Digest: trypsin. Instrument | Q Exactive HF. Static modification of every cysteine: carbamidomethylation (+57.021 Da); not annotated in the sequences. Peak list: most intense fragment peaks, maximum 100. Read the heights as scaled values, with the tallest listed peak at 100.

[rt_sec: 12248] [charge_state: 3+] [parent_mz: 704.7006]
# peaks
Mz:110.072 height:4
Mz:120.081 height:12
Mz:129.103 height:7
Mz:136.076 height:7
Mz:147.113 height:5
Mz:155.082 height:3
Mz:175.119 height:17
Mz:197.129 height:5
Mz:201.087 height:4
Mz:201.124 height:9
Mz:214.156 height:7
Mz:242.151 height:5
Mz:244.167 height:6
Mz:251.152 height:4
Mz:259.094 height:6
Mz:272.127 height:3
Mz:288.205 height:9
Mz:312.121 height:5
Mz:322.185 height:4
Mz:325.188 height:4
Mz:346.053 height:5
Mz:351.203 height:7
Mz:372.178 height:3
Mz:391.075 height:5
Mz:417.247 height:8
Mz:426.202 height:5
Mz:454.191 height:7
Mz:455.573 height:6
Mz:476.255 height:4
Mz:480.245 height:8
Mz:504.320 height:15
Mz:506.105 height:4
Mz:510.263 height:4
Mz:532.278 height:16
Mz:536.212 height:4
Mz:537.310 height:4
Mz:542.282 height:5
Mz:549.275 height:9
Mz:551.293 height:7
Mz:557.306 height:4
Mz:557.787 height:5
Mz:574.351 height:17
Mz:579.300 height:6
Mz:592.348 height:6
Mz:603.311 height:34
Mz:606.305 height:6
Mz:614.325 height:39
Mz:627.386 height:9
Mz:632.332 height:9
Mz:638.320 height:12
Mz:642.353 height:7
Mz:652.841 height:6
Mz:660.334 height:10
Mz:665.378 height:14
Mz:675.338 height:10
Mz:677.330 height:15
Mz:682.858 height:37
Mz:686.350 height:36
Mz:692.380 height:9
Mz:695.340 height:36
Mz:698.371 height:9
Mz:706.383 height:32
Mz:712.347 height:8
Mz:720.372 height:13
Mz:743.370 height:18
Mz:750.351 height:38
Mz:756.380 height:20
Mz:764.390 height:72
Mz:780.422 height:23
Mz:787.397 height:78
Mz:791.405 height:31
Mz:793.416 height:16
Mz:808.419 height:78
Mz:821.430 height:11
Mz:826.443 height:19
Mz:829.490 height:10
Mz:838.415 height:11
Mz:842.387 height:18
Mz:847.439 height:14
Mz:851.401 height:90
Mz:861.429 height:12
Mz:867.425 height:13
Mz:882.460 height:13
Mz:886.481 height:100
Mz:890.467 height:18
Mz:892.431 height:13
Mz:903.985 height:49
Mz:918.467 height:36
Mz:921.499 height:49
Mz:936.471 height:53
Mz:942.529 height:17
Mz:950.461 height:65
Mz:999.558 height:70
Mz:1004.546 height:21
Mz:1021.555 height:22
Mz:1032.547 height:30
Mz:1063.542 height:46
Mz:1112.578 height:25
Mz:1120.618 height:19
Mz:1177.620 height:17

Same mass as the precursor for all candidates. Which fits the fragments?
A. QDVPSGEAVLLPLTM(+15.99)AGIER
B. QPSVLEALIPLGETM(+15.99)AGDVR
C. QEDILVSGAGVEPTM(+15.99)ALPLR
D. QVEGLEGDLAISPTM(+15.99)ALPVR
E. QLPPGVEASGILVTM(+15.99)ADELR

It's E: QLPPGVEASGILVTM(+15.99)ADELR. Totals of matched b and y ions: 2 for A, 1 for B, 3 for C, 2 for D and 13 for E.

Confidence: 90%
Annotated peaks:
y1: 175.119
a2: 214.156
b2: 242.151
y2: 288.205
internal-PPGV: 351.203
y3: 417.247
y7++: 426.202
b5-NH3: 476.255
internal-PPGVE: 480.245
y4: 532.278
b6: 592.348
y5: 603.311
y6-CH4SO: 686.350
y6: 750.351
y7-CH4SO: 787.397
y7: 851.401
b10-H2O: 918.467
b10: 936.471
y8: 950.461
b11-NH3: 1032.547
y9: 1063.542